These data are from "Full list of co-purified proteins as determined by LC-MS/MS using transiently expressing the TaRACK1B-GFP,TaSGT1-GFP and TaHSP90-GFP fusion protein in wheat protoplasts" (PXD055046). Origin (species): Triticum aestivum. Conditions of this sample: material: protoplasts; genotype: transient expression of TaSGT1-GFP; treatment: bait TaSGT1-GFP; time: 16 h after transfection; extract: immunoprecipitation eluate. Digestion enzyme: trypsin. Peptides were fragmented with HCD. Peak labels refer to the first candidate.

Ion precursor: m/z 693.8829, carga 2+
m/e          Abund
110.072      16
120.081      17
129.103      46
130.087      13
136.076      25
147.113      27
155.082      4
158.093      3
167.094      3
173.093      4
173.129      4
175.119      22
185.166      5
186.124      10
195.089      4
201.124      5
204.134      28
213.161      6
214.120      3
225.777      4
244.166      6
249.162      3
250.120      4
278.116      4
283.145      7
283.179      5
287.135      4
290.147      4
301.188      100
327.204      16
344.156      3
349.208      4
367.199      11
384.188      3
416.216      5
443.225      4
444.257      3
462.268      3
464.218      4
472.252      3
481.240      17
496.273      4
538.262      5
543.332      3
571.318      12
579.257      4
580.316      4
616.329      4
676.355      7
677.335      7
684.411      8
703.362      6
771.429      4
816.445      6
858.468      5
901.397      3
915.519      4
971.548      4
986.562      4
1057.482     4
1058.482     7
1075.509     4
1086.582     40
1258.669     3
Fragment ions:
- 129.103: y1-H2O
- 130.087: y1-NH3
- 147.113: y1
- 155.082: internal-PG
- 173.129: internal-LS-CO
- 185.166: internal-VL-CO
- 186.124: b2
- 201.124: internal-LS
- 204.134: y2
- 213.161: internal-VL
- 283.179: y3-H2O
- 287.135: internal-SQA
- 301.188: y3
- 344.156: internal-GSQA
- 384.188: b4-NH3
- 416.216: y4
- 444.257: a5
- 472.252: b5
- 571.318: b6
- 616.329: y6
- 684.411: b7
- 703.362: y7
- 771.429: b8
- 816.445: y8
- 858.468: b9
- 915.519: y9
- 971.548: b10
- 986.562: y10
- 1086.582: b11
- 1258.669: y13
Top hit: KGSQAVLSSLDPGK, probability 0.99
Modified residues: none
Calculated mass: 1385.7514 Da
Mass error: -0.1 ppm
Backbone bonds with an ion: 12 of 13
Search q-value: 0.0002
Precursor neutral mass: 1385.751 Da
Order not fixed by the main ion series: S3-Q4